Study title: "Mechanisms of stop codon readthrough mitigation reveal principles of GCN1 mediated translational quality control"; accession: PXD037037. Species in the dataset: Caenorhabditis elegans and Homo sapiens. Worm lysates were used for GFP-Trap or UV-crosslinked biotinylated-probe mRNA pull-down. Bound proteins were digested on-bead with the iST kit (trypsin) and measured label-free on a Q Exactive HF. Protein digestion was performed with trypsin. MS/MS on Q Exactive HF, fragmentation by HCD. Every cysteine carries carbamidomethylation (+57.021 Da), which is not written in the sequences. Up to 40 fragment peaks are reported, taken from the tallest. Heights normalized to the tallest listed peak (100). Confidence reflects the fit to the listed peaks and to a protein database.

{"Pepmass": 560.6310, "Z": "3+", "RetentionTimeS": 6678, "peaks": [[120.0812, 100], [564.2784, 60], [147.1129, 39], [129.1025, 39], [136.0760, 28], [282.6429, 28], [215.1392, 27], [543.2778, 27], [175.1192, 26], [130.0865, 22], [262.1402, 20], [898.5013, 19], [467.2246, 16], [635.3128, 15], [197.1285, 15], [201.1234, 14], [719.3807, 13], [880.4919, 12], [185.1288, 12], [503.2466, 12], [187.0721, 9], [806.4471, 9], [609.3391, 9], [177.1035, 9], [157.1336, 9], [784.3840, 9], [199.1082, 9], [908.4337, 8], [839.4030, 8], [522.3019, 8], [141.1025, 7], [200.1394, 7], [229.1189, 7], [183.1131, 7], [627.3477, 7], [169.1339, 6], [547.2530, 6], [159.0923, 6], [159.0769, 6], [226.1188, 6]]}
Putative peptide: ELVREITGFAPYER (confidence 0.99)
Share of listed intensity explained: 54%; Cleavages seen: 8 of 13; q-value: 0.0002; Protein: Large ribosomal subunit protein eL36 (rpl-36, P49181); Species: Caenorhabditis elegans; Stretches of unproven order: E1-L2, V3-E5, I6-T7, Y12-E13
What each peak is:
- imm. F, 120.08
- imm. Y, 136.08
- int(TG), 159.08
- y1+, 175.12
- a2+, 215.14
- y4++, 282.64
- y3+, 467.22
- y4-NH3+, 547.25
- y4+, 564.28
- b5-H2O+, 609.34
- b5+, 627.35
- y5+, 635.31
- y12++, 719.38
- y7+, 839.40
- b8-H2O+, 880.49
- b8+, 898.50